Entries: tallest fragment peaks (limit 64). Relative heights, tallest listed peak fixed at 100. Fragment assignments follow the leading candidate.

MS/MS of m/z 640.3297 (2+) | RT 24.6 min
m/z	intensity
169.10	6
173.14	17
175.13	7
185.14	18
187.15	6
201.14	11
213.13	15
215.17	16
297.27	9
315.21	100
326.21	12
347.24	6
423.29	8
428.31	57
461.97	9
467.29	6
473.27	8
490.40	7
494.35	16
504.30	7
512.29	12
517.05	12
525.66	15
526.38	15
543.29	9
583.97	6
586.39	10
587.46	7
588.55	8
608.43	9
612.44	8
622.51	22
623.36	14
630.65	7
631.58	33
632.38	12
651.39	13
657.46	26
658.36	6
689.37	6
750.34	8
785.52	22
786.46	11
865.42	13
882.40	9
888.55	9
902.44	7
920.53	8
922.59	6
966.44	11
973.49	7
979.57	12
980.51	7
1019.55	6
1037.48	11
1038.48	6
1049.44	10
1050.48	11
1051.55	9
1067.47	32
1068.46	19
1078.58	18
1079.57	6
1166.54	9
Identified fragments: y1 +R at 175.13; y4 +INA at 473.27; y5 +L at 586.39; y6 +A at 657.46; y7 +Q at 785.52; y8 +H at 922.59; y8 2+ at 461.97; y9 +G at 979.57; y9 2+ at 490.40; y10 +A at 1050.48; b9 at 920.53; b2-NH3 at 213.13; b9-H2O at 902.44; a5 at 467.29; prec-H2O 2+ at 631.58; y6 13C at 658.36; y7 13C at 786.46; y9 13C at 980.51; y10 13C at 1051.55
Top hit: NDAGHQALINAR
Confidence: 0.99
PTMs: none | Formula: C52H86N20O18 | Calculated monoisotopic mass: 1278.6429 Da | Error: +1.5 ppm | Bonds covered: 9 of 11 | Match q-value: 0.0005 | Precursor neutral mass: 1278.645 Da | Residues whose order the peaks leave open: N1-D2, N10-A11

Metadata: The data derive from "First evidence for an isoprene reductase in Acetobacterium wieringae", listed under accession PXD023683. Protease for the digest: trypsin. Mass spectrometer Orbitrap Fusion Lumos, fragmentation HCD. MS2 resolution: low (0.5 m/z tolerance).